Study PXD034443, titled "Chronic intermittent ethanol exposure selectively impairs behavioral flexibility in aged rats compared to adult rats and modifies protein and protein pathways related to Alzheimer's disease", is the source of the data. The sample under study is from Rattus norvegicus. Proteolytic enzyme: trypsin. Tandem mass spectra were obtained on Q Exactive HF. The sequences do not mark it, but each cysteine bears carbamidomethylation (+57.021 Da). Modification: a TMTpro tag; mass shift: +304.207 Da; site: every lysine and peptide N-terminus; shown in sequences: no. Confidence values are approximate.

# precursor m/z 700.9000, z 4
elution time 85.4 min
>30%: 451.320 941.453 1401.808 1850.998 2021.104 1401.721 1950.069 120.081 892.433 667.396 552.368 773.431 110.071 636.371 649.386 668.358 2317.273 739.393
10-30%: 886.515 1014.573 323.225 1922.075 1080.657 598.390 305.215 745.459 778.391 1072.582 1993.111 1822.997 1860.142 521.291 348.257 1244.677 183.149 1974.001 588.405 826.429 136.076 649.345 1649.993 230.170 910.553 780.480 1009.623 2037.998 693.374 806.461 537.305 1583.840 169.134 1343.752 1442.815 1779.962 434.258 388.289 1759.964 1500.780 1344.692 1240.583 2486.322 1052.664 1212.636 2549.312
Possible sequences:
1. ESFASDPILYRPVAVALDTK | confident
PTMs: only the fixed ones
Chemical formula: C116[13C]14H208N26[15N]4O37
Theoretical neutral mass: 2799.5668 Da
Bond coverage: 15 of 19
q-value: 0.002
Specificity: one end was not made by the enzyme
Peak annotations:
- immonium F, 120.081
- immonium Y, 136.076
- whole tag, 305.215
- b1+, 434.258
- y1+, 451.320
- b2+, 521.291
- y2+, 552.368
- y3-H2O+, 649.386
- y3+, 667.396
- b3+, 668.358
- b4+, 739.393
- y4+, 780.480
- b5+, 826.429
- b6+, 941.453
- b11+, 1583.840
- y12+, 1649.993
- b13+, 1779.962
- a14+, 1822.997
- b14+, 1850.998
- y14+, 1860.142
- a15+, 1922.075
- b15+, 1950.069
- a16+, 1993.111
- b16+, 2021.104